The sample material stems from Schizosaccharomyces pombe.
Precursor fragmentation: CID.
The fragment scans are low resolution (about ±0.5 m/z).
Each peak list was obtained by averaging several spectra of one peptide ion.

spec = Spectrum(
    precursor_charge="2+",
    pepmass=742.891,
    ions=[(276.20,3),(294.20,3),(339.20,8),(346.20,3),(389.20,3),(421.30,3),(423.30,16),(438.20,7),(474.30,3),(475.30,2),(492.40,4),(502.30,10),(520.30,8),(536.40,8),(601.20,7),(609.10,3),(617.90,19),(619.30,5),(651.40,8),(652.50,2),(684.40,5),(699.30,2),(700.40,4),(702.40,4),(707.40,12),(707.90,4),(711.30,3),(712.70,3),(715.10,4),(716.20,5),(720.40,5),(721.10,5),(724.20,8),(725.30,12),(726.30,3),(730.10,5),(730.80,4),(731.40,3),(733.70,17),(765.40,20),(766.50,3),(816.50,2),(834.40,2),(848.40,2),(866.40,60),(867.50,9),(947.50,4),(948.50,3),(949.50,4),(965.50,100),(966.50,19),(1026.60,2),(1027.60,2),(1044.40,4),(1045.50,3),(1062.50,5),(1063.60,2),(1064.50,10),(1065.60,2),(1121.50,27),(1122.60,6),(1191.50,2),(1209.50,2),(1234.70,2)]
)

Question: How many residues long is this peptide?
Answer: It has 13 residues.

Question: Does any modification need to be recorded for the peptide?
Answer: No, none to report.

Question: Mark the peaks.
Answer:
y2	276.20
b3-H2O	346.20
b4	421.30
y3	423.30
b5-H2O	502.30
b5	520.30
y4	536.40
y11++	617.90
b6	619.30
y5	651.40
y5 M+1	652.50
b7-H2O	702.40
b7	720.40
prec-H2O++	733.70
y6	765.40
y6 M+1	766.50
b8-H2O	816.50
b8	834.40
y7-H2O	848.40
y7	866.40
y7 M+1	867.50
y8-H2O	947.50
b9	949.50
y8	965.50
y8 M+1	966.50
b10	1062.50
b10 M+1	1063.60
y9	1064.50
y9 M+1	1065.60
y10	1121.50
y10 M+1	1122.60
y11	1234.70

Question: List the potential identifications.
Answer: YSIGVVTNDIFTR
Certainty: firm

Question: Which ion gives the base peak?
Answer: Peak m/z 965.50 -> y8: the last 8 residues (VTNDIFTR), charge 1+.

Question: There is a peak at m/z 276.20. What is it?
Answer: The peak at m/z 276.20 is assigned to y2, which represents the last 2 residues (TR), charge 1+.

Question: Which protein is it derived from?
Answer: Uncharacterized urease accessory protein ureG-like (SPCPB16A4.05c, Q96WV0), residues 114 to 126.

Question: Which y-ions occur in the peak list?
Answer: y2, y3, y4, y5, y6, y7, y8, y9, y10 and y11.